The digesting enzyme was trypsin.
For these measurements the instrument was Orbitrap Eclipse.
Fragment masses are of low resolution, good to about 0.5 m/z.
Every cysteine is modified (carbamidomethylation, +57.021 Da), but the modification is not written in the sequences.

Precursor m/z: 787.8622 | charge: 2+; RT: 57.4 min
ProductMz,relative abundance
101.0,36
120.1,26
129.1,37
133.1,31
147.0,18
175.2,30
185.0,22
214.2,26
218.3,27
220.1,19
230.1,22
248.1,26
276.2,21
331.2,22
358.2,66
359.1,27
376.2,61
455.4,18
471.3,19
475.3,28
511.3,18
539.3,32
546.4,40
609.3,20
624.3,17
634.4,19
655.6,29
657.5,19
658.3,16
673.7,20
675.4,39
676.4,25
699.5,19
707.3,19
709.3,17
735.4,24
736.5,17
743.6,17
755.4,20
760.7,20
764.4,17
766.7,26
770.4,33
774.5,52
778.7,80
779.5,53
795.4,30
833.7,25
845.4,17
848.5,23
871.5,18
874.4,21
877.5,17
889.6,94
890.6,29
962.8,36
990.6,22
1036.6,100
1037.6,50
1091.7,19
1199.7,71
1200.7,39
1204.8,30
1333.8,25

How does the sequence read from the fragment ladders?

Precursor record: m/z 787.8622 | charge 2+ | neutral mass 1573.710 Da.

From a start of water plus a proton (19.018), the y ions read from the C-terminal end:
y1 147.0: +128.0 = K/Q
y2 218.3: +71.3 = A
y3 331.2: +112.9 = L/I
y5 475.3: +144.1 = a gap, perhaps G + S
y6 546.4: +71.1 = A
y7 675.4: +129.0 = E
y8 774.5: +99.1 = V
y9 889.6: +115.1 = D
y10 1036.6: +147.0 = F
y11 1199.7: +163.1 = Y
Interval from the last y ion to the full peptide (MH+): 375.0 = an unassigned stretch

b ions read from the N-terminal end; the starting point is a proton (1.007):
b2 248.1: +247.1 = a gap, perhaps C(+57.02) + S
b3 376.2: +128.1 = K/Q
b4 539.3: +163.1 = Y

Putting the steps together: [gap 247.1](K/Q)YFDVEA[gap 144.1]LA(K/Q). This is not a full sequence. L stands for leucine or isoleucine, which have the same mass.

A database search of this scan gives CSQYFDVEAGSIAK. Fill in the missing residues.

247.1: C(cam)S, 247.063 by calculation
144.1: GS, 144.053 by calculation
Total: 1573.708 Da calculated, 1573.710 Da from the precursor.

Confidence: 99%
What each peak is: 1036.6 y10 | 889.6 y9 | 778.7 prec-H2O++ | 1199.7 y11 | 358.2 b3-H2O | 376.2 b3 | 774.5 y8 | 1037.6 y10 isotope | 546.4 y6 | 1200.7 y11 isotope | 675.4 y7 | 129.1 y1-H2O | 539.3 b4 | 133.1 a1 | 890.6 y9 isotope | 655.6 y12-H2O++ | 475.3 y5 | 218.3 y2 | 120.1 immonium F | 248.1 b2 | 230.1 b2-H2O | 331.2 y3 | 220.1 a2 | 871.5 y9-H2O | 511.3 a4 | 147.0 y1